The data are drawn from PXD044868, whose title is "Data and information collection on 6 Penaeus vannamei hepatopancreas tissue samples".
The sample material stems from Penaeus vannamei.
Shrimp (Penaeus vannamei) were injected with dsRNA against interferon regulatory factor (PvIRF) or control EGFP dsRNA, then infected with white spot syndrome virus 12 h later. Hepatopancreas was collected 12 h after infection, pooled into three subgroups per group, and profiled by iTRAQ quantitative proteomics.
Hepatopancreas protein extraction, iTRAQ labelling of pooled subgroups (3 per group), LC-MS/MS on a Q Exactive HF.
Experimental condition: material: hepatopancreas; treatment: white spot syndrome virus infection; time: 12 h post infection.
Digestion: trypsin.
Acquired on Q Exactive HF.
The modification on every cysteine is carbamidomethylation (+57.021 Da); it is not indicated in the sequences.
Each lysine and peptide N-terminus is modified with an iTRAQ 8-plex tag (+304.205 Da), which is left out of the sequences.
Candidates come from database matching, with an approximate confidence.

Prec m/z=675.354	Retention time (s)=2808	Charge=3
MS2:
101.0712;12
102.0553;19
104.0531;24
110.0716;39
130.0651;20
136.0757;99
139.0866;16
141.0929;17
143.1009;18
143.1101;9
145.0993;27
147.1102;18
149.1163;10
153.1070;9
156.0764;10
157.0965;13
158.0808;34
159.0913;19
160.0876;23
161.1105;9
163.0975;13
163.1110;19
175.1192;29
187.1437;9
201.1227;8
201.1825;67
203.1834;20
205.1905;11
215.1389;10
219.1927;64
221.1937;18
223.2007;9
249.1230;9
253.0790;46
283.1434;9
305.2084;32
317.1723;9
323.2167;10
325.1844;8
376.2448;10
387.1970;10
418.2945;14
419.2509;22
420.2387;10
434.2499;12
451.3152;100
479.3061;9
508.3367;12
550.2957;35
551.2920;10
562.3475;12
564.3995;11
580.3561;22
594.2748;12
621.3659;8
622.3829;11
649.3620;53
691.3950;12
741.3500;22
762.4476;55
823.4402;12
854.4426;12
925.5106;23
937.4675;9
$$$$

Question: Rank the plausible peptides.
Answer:
#1 NMVLYFEDQEK (99%)

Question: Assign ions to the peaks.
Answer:
- y1, 451.3152
- imm Y, 136.0757
- b4, 762.4476
- b3, 649.3620
- b2, 550.2957
- whole tag, 305.2084
- imm M, 104.0531
- b5, 925.5106
- b1, 419.2509
- y2, 580.3561
- imm E, 102.0553
- y2-H2O, 562.3475
- y4, 823.4402
- imm Q, 101.0712
- y3-NH3, 691.3950
- a3, 621.3659

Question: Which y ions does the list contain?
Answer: y1, y2 and y4.

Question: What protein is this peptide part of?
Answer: Cns1/TTC4 wheel domain-containing protein (C7M84_006908, A0A3R7STP0), residues 349 to 359.

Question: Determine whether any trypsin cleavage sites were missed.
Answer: No missed sites.

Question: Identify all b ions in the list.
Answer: b1, b2, b3, b4 and b5.